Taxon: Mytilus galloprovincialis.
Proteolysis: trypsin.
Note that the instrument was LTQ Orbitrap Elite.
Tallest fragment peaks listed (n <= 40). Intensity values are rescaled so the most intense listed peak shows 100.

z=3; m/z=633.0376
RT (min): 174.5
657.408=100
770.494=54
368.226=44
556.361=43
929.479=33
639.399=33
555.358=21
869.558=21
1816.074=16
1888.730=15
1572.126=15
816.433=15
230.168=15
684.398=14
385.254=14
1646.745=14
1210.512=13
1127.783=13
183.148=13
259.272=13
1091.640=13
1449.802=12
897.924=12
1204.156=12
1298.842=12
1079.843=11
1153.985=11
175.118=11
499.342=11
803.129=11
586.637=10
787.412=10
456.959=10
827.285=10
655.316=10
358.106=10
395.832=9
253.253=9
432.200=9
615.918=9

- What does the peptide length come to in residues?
  A total of 16 residues.

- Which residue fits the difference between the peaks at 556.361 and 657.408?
  The match is threonine (T): gap 101.047, residue mass 101.048.

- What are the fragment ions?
  175.118 -> y_1, 230.168 -> tag ion, 368.226 -> y_3-17, 385.254 -> y_3, 499.342 -> b_3, 555.358 -> y_5, 556.361 -> b_4, 639.399 -> b_5-18, 657.408 -> b_5, 684.398 -> y_6, 770.494 -> b_6, 869.558 -> b_7, 929.479 -> y_8

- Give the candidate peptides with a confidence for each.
  (tmt)-GVIGTIVVNMEGIPIR (near certain, 99%)

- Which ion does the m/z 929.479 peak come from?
  m/z 929.479 is y_8: the last 8 residues (NMEGIPIR), charge 1+.

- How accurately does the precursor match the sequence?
  The mass error is -8.4 ppm, as the calculated m/z is 633.0429.

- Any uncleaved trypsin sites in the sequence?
  No missed sites.

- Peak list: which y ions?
  y1, y3, y5, y6 and y8.